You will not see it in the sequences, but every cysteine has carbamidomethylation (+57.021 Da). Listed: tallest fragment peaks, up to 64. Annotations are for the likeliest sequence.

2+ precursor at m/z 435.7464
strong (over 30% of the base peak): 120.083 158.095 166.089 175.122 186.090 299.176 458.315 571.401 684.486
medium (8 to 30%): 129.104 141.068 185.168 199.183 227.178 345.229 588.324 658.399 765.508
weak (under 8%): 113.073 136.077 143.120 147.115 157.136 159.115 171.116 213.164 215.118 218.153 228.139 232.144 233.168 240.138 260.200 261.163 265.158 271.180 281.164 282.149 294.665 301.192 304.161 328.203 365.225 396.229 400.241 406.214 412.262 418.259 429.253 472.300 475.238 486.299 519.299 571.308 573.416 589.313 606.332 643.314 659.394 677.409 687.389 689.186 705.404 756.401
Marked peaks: imm. F at 120.08 | imm. Y at 136.08 | y1 at 166.09 | y2 at 265.16 | b5-H2O++ at 294.67 | b3 at 406.21 | b4 at 519.30 | b5-H2O at 588.32 | b5 at 606.33 | a6 at 677.41 | b6-H2O at 687.39 | b6 at 705.40
Possible peptides: {"KYNLSVF": 0.90}
Elemental formula: C42H63N9O11
Monoisotopic mass: 869.4647 Da
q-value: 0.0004
From protein: Glutaminase (glsA, A0A1D2KID4)
Protein's organism: Brochothrix thermosphacta
Residues the ladder does not order: K1-N3
Likely interfering peptide: NAILILGR [z=2] - y1 at 175.12 | b2 at 186.09 | y2 at 232.14 | b3 at 299.18 | y3 at 345.23 | b4 at 412.26 | y4 at 458.32 | y5 at 571.40 | y6 at 684.49

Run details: Sample details: material: bacterial cells; medium: meat simulation medium; time: exponential growth phase. Digestion was done with trypsin. Instrument: Q Exactive HF-X, HCD.